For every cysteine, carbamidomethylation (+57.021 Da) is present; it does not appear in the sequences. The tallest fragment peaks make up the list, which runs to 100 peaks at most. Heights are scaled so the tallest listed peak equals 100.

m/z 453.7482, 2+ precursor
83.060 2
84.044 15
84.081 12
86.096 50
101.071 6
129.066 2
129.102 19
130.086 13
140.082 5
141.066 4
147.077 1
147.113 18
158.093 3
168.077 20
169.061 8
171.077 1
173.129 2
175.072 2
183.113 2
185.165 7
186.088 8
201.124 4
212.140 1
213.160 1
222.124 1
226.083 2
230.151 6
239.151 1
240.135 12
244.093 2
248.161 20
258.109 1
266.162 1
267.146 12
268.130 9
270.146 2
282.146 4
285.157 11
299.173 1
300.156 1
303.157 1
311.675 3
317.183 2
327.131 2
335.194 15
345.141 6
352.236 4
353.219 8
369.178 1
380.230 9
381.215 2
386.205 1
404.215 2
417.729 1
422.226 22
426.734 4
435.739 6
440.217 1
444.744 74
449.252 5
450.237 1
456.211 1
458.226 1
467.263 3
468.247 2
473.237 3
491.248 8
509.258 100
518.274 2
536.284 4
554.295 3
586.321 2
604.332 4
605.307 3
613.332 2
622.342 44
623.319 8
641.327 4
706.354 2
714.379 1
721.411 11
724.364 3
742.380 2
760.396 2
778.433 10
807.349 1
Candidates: {"QGVISSSTK": "almost certain, 99%"}
Chemical formula: C37H67N11O15 | Mass error: +0.0 ppm | Share of listed intensity explained: 82% | Protein: Maintenance of Photosystem II under High light 2 C-terminal domain-containing protein (KIW84_041312, A0A9D4X9L1) | Organism: Pisum sativum | Residues whose order the peaks leave open: none
Fragment annotation: immonium Q-NH3 84.044; immonium K-NH3 84.081; immonium L/I 86.096; a1 101.071; y1-H2O 129.102; y1-NH3 130.086; internal-SS-CO 147.077; y1 147.113; a2 158.093; b2-H2O 168.077; b2-NH3 169.061; internal-IS-CO 173.129; internal-SS 175.072; internal-IS-H2O 183.113; internal-VI-CO 185.165; b2 186.088; internal-IS 201.124; internal-VI 213.160; y2-H2O 230.151; y2 248.161; b3-H2O 267.146; b3-NH3 268.130; b3 285.157; y6^2 311.675; y3-H2O 317.183; y3 335.194; b4-H2O 380.230; b4-NH3 381.215; y4-H2O 404.215; y4 422.226; precursor-H2O^2 444.744; b5-H2O 467.263; b5-NH3 468.247; y5-H2O 491.248; y5 509.258; b6-H2O 554.295; y6-H2O 604.332; y6 622.342; b7-H2O 641.327; y7 721.411; b8-H2O 742.380; y8 778.433

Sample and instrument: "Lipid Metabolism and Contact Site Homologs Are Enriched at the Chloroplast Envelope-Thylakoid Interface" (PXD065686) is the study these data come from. The sample originates from Lathyrus oleraceus. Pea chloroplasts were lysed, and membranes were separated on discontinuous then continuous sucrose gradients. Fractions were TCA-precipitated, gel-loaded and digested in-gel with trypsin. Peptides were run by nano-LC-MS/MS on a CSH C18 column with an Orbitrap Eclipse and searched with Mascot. The sample: material: chloroplast membrane fraction; extract: sucrose gradient membrane fraction, in-gel tryptic digest. Enzyme: trypsin. What were the spectra measured on? Orbitrap Eclipse.